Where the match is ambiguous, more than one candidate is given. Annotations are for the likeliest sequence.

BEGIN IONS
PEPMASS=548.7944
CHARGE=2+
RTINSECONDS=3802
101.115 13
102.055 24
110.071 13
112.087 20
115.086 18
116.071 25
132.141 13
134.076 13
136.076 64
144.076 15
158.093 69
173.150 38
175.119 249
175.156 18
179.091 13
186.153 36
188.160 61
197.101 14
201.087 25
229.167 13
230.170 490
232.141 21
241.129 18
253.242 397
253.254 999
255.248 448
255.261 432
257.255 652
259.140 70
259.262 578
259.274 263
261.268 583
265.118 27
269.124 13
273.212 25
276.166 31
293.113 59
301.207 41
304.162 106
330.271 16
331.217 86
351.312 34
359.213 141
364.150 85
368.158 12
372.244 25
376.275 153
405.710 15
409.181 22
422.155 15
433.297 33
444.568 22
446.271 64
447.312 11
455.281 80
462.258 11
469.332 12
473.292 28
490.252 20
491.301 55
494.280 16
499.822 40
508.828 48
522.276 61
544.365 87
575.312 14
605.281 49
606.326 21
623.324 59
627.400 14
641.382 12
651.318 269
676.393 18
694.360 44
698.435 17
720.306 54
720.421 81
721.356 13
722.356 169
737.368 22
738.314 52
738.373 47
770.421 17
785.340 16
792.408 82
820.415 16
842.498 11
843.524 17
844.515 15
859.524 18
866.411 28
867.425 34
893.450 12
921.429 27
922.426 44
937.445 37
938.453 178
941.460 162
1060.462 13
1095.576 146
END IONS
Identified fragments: 175.12 y1, 276.17 y2, 446.27 y4, 575.31 y5, 738.37 y6, 359.21 b1, 522.28 b2, 651.32 b3, 722.36 b4, 158.09 y1-17, 259.14 y2-17, 721.36 y6-17, 331.22 a1, 494.28 a2, 623.32 a3, 694.36 a4, 102.06 imm. E, 112.09 imm. R-17, 136.08 imm. Y, 230.17 whole tag
Call: [TMT6plex]-EYEAVTR
Assignment confidence: 0.95
Modified residues: a TMT 6/10/11-plex tag on the N-terminus
Precursor error: -1.9 ppm
Bond coverage: 6 of 6
Protein: Cleavage stimulation factor subunit 3 (MGAL_10B092241A, A0A8B6C9T3)
Position in protein: 163-169
Organism: Mytilus galloprovincialis
Measured neutral mass: 1095.574 Da
Order not fixed by the main ion series: none

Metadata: The sample is from Mytilus galloprovincialis. Sample details: material: oocytes; multiplexed conditions: seawater control, DMSO 1.5 M, ethylene glycol 1.5 M, each cryoprotectant with flash freezing or monitored slow freezing; fraction: 1. The proteins underwent trypsin digestion. The instrument in this experiment was LTQ Orbitrap Elite.